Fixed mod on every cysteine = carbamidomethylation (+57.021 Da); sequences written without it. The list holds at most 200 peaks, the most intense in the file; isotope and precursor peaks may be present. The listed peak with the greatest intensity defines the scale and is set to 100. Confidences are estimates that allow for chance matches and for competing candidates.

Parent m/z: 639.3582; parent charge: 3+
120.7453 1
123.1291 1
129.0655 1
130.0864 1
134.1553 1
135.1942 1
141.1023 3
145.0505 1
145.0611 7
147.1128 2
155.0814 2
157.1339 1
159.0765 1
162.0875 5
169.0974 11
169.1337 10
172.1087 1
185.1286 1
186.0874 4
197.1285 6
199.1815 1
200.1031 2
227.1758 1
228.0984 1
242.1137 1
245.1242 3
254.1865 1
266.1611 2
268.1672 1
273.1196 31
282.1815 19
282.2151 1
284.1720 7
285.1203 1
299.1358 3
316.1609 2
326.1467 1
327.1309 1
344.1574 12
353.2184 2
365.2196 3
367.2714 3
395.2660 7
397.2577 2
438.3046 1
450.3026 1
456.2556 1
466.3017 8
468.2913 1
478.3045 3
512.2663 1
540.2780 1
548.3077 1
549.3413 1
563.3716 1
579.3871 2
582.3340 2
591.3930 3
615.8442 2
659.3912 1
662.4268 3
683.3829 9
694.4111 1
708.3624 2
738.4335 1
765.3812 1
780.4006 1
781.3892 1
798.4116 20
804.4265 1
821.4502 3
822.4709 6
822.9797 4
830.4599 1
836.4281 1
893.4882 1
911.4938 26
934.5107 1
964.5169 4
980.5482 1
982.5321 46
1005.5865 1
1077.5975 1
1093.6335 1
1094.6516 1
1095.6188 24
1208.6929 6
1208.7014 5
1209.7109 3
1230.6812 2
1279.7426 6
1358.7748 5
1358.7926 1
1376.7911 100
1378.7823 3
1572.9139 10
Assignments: y13 (1376.7911) | y9 (982.5321) | b3 (273.1196) | y8 (911.4938) | y10 (1095.6188) | y7 (798.4116) | internal-PAL (282.1815) | b4 (344.1574) | internal-AP (169.0974) | internal-PV-CO (169.1337) | y15 (1572.9139) | y6 (683.3829) | internal-PALLA (466.3017) | b2 (145.0611) | internal-PALL (395.2660) | y2 (284.1720) | y16 2+ (822.4709) | y12 (1279.7426) | internal-PV (197.1285) | y13-H2O (1358.7748) | y11 (1208.7014) | y16 2+ iso1 (822.9797) | internal-GQ (186.0874) | y9-H2O (964.5169) | internal-PVPAL (478.3045) | a3 (245.1242) | y11 iso1 (1209.7109) | b9 (821.4502) | internal-APVP (365.2196) | internal-AP-CO (141.1023) | internal-PALLAL (579.3871) | b8 (708.3624) | internal-QA (200.1031) | y1 (147.1128) | y5 (582.3340) | a4 (316.1609) | y3 (397.2577) | y2-H2O (266.1611) | y8-H2O (893.4882) | y14 2+ (738.4335) | internal-AL-CO (157.1339) | internal-APV (268.1672) | b6 (540.2780) | internal-QA-CO (172.1087) | b4-H2O (326.1467) | y7-NH3 (781.3892) | y10 2+ (548.3077) | b9-NH3 (804.4265) | y8 2+ (456.2556) | y4 (468.2913) | y7-H2O (780.4006) | y10-H2O (1077.5975) | b4-NH3 (327.1309) | internal-LL (227.1758) | y1-NH3 (130.0864) | internal-LL-CO (199.1815) | internal-AL (185.1286)
Peptide call: SGQAPVPALLALDTNALHK
Probability: 0.99
Theoretical neutral mass: 1915.0527 Da
Explained intensity: 89%
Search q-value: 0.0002
From protein: Protein SMG5 (LOC113503368, A0A7E5WL39)
Residues: 801-819
Precursor neutral mass: 1915.053 Da
Order not fixed by the main ion series: S1-G2

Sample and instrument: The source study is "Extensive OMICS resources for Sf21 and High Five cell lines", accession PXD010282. Species in the dataset: Spodoptera frugiperda and Trichoplusia ni. Peptides were generated by digestion with trypsin. Fragments with a clear isotope pattern were recalculated as singly charged ions.